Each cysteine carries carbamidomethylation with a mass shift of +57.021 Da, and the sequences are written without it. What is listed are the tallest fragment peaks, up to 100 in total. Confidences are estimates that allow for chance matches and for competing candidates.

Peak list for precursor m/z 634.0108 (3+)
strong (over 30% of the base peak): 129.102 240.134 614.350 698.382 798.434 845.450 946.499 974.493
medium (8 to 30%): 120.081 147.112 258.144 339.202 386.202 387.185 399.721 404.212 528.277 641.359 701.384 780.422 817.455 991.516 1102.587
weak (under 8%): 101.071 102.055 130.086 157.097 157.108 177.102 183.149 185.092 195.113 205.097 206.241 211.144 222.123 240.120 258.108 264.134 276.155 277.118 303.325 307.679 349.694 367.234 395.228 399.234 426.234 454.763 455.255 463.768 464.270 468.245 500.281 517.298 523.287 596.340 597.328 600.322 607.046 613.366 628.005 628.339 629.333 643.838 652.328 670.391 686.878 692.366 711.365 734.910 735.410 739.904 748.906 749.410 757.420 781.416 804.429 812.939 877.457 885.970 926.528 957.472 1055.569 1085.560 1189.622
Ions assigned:
147.112: y1
276.155: y2
404.212: y3
517.298: y4
614.350: y5
307.679: y5++
701.384: y6
798.434: y7
399.721: y7++
926.528: y8
463.768: y8++
1055.569: y9
686.878: y12++
399.234: b3
528.277: b4
641.359: b5
698.382: b6
349.694: b6++
845.450: b7
974.493: b8
1102.587: b9
600.322: b10++
643.838: b11++
692.366: b12++
748.906: b13++
812.939: b14++
877.457: b15++
129.102: y1-H2O
130.086: y1-NH3
258.144: y2-H2O
386.202: y3-H2O
387.185: y3-NH3
596.340: y5-H2O
597.328: y5-NH3
780.422: y7-H2O
454.763: y8-H2O++
455.255: y8-NH3++
957.472: b8-NH3
1085.560: b9-NH3
739.904: b13-H2O++
804.429: b14-NH3++
500.281: a4
613.366: a5
670.391: a6
817.455: a7
946.499: a8
628.005: precursor-H2O+++
628.339: precursor-NH3+++
157.097: PS-CO internal
177.102: GF-CO internal
183.149: PI-CO internal
185.092: PS internal
205.097: GF internal
211.144: PI internal
258.108: QE internal
277.118: FE internal
339.202: PIQ internal
395.228: PSPI internal
426.234: SPIQ internal
468.245: PIQE internal
523.287: PSPIQ internal
652.328: PSPIQE internal
101.071: immonium Q
102.055: immonium E
120.081: immonium F
464.270: y8++ isotope
749.410: b13++ isotope
Proposed peptide: RLEEIGFEKPSPIQEK [99%]
PTMs: none; Formula: C85H138N22O27; Theoretical neutral mass: 1899.0102 Da; Precursor error: +0.2 ppm; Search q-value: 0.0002; Protein: ATP-dependent RNA helicase DeaD (NAMH_1555, B9L6F6); Precursor neutral mass: 1899.011 Da; Order not shown by the fragments: R1-E3

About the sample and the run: The sample was taken from Nautilia sp. PV-1. The sample: strain: PV-1; material: cells; genome: NZ_CP026530. The proteins had been digested by trypsin. MS used: Q Exactive HF.